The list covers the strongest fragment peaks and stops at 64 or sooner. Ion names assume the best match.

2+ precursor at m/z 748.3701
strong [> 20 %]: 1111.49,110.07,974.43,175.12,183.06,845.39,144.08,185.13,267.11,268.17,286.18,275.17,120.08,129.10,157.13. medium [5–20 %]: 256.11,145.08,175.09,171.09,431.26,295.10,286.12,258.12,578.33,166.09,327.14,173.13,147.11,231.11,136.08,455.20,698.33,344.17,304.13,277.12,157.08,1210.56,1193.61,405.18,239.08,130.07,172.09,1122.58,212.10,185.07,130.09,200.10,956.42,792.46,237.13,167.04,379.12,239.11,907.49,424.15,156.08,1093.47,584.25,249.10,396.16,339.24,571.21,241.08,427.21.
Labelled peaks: Imm-H = 110.07; Imm-F = 120.08; a2 = 157.13; y1 = 175.12; b2 = 185.13; int(VH) = 237.13; int(HE-CO) = 239.11; int(HE-H2O) = 249.10; int(HE) = 267.11; b3-H2O = 268.17; int(EF) = 277.12; b3 = 286.18; y5 = 698.33; y6 = 845.39; y7-H2O = 956.42; y7 = 974.43; y8 = 1111.49; y9 = 1210.56
Sequence: LATVHEFNFFDR (prob. 99%)
Modified residues: none; Formula: C70H98N18O19; Theoretical neutral mass: 1494.7256 Da

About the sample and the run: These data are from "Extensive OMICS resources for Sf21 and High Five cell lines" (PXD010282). Species listed for the study: Spodoptera frugiperda and Trichoplusia ni. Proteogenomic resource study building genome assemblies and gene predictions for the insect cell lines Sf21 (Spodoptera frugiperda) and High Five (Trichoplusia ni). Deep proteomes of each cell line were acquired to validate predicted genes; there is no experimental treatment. Recorded for this sample: strain: Sf21; material: cells; extract: tryptic peptides, high pH reversed-phase prefractionated; method: MaxQuant Andromeda peak list, HCD FTMS. Enzymatic digestion was performed using trypsin. The software merged each recognised isotope cluster into one peak at charge 1.